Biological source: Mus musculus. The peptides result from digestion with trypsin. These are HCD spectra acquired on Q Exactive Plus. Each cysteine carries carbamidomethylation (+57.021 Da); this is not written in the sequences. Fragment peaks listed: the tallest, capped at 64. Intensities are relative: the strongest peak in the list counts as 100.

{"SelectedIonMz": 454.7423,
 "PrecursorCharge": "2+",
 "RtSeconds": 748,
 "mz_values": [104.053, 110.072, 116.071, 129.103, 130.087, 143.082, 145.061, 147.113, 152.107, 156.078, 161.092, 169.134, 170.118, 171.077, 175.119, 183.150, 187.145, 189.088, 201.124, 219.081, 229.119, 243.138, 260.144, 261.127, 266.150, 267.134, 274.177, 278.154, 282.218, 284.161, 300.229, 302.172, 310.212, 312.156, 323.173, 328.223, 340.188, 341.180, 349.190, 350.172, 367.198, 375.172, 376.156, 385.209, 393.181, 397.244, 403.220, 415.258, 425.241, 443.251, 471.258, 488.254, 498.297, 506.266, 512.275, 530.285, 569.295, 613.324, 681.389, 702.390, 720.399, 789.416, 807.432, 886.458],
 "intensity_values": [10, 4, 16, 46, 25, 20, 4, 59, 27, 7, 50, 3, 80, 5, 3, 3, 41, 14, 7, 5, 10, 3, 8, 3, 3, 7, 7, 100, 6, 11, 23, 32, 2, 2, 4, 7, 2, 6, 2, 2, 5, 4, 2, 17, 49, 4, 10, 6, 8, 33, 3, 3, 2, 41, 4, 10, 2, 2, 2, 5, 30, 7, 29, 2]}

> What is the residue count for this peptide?
Peptide length = 7 residues.

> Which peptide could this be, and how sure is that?
- TSK[+86.0368]IDMK | good

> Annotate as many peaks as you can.
278.154  y2
147.113  y1
161.092  a2
393.181  y3
129.103  y1-H2O
506.266  y4
443.251  internal K[+86.0368]ID
302.172  internal SK[+86.0368]
720.399  y5
807.432  y6
130.087  y1-NH3
300.229  internal K[+86.0368]I-CO
385.209  b3-H2O
189.088  b2
284.161  internal SK[+86.0368]-H2O
104.053  Imm-M
403.220  b3
530.285  internal SK[+86.0368]ID
229.119  internal ID
260.144  y2-H2O
789.416  y6-H2O
201.124  internal ID-CO
328.223  internal K[+86.0368]I
274.177  internal SK[+86.0368]-CO
415.258  internal SK[+86.0368]I
171.077  b2-H2O
702.390  y5-H2O
375.172  y3-H2O
397.244  internal SK[+86.0368]I-H2O
488.254  y4-H2O
261.127  y2-NH3
376.156  y3-NH3
613.324  b5-H2O
498.297  b4-H2O

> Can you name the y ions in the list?
y1, y2, y3, y4, y5 and y6.

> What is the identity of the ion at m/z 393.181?
The signal at m/z 393.181 is annotated y3: the last 3 residues (DMK), charge 1+.

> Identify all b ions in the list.
b2 and b3.

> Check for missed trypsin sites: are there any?
The peptide contains none.